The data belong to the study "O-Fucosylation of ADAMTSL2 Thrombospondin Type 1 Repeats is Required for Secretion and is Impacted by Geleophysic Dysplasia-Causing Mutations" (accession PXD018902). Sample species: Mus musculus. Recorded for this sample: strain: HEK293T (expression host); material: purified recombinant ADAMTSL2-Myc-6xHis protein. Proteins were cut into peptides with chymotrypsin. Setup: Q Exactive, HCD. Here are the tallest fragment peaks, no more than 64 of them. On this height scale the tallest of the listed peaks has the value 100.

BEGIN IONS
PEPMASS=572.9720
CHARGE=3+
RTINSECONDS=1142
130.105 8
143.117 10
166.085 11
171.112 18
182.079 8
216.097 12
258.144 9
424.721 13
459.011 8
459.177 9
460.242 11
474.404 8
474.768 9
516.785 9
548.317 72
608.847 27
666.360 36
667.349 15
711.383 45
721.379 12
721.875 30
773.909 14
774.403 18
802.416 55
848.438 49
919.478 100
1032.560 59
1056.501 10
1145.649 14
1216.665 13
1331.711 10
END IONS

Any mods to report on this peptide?
No, none to report.

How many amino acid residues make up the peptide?
Its length is 15 residues.

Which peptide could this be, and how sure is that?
{"IGSQDALIAHYPRIY": "99%"}

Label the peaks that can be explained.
[(143.117, "a2"), (171.112, "b2"), (182.079, "y1"), (216.097, "int(SQ)"), (258.144, "b3"), (424.721, "y6++"), (460.242, "y7++"), (516.785, "y8++"), (548.317, "y4"), (608.847, "y10++"), (666.360, "y11++"), (667.349, "b7-H2O"), (711.383, "y5"), (721.379, "y12-H2O++"), (721.875, "y12-NH3++"), (773.909, "y13++"), (802.416, "y14++"), (848.438, "y6"), (919.478, "y7"), (1032.560, "y8"), (1145.649, "y9"), (1216.665, "y10"), (1331.711, "y11")]

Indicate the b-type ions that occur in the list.
b2 and b3.

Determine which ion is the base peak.
The peak at m/z 919.478 belongs to y7, i.e. the last 7 residues (AHYPRIY), charge 1+.

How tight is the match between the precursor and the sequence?
Theoretical m/z 572.9738; mass error -3.1 ppm.